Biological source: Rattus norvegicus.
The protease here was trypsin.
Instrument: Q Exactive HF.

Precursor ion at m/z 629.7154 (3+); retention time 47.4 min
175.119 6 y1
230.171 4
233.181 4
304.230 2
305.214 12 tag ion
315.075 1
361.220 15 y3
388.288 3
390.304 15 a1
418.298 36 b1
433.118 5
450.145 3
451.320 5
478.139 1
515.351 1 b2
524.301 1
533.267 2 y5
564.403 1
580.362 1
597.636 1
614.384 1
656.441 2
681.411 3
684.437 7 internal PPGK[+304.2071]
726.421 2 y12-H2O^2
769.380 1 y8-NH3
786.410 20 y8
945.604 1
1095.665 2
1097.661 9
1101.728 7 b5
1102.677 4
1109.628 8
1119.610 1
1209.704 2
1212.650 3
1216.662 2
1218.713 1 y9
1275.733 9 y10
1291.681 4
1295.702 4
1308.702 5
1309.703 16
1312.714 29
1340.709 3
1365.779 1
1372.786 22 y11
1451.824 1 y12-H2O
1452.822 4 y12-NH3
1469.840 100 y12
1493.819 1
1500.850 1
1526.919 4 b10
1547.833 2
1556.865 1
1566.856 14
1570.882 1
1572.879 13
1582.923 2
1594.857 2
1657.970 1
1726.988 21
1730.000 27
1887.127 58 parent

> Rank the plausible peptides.
[+304.2071]-LPPGK[+304.2071]PGVGDVSR
How sure: very high

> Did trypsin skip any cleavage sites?
Zero missed sites.

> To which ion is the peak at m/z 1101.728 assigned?
m/z 1101.728, ion b5, the first 5 residues (LPPGK), charge 1+.

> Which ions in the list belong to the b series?
b1, b2, b5 and b10.